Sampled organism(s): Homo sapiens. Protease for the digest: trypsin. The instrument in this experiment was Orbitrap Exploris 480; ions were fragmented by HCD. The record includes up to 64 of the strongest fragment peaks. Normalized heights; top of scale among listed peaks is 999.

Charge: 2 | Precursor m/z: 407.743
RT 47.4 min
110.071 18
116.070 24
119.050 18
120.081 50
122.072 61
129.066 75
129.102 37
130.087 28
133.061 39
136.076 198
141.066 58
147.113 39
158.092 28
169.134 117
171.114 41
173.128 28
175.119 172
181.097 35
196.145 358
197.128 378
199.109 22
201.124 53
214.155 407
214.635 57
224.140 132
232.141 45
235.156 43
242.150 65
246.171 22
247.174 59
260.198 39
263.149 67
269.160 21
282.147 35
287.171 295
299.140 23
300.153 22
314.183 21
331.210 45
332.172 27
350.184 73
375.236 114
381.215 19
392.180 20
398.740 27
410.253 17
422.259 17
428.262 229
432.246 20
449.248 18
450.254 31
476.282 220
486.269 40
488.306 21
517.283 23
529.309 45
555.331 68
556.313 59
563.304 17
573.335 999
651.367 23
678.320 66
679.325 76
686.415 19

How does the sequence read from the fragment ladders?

The precursor appears at m/z 407.743 with charge 2+; its neutral mass is 813.471 Da.

The y ions, taken from the C-terminus, build up from water plus a proton (19.018):
y1 175.119: +156.101 = R
y3 375.236: +200.117 = possibly L/I + S, or T + V (order not shown)
y4 476.282: +101.046 = T
y5 573.335: +97.053 = P
y6 686.415: +113.080 = L/I
How far from the last y ion to MH+? 128.06 = Q

These singly charged ions give only part of the sequence: QLPT<200.117>R. Each L may be isoleucine.

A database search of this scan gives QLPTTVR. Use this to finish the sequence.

Gap 200.117 -> TV (200.116)
The whole peptide comes to 813.471 Da, against 813.471 measured.

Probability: 0.99
Assigned peaks: y1-NH3 (158.092) | int. PT-CO (171.114) | int. TV-CO (173.128) | y1 (175.119) | int. PT-H2O (181.097) | int. PT (199.109) | int. TV (201.124) | a2 (214.155) | b2-H2O (224.140) | b2 (242.150) | int. PTT-H2O (282.147) | y5(2+) (287.171) | int. PTT (300.153) | y3 (375.236) | precursor-H2O(2+) (398.740) | y4 (476.282) | y5-H2O (555.331) | y5-NH3 (556.313) | y5 (573.335) | y6 (686.415)